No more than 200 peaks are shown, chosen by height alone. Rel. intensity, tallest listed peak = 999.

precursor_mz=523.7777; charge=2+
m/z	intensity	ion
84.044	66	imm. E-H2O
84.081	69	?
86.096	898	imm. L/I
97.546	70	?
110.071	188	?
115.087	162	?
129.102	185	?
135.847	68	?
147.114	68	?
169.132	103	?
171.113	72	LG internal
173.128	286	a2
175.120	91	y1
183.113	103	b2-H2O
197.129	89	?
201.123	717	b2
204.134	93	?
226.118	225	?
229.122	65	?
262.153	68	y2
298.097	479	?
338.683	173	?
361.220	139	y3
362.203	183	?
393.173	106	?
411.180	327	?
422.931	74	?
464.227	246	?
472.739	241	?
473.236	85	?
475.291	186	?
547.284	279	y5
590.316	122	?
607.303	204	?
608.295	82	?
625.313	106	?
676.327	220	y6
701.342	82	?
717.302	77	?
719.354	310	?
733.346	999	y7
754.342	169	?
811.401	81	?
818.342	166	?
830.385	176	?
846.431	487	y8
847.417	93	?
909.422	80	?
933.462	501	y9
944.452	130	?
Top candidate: LSLGEADVSR (0.99)
Formula: C43H75N13O17
Theoretical neutral mass: 1045.5404 Da
Intensity explained: 48%
Source protein: Coatomer protein complex, subunit alpha, putative (TGME49_240650, A0A125YGM1)
Protein positions: 1145-1154
Likely also present: HC(cam)ILTPQEDLGTGK (3+), giving 147.114 y1; 204.134 y2; 298.097 b2; 362.203 y4; 411.180 b3; 475.291 y5; 590.316 y6; 625.313 b5; 719.354 y7; 847.417 y8

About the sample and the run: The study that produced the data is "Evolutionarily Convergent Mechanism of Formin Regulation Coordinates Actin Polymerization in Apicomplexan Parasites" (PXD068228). In terms of species, the sample is from Toxoplasma gondii ME49. The sample: strain: ME49; extract: in-gel tryptic digest. Protease used: trypsin. Acquisition instrument: Orbitrap Eclipse.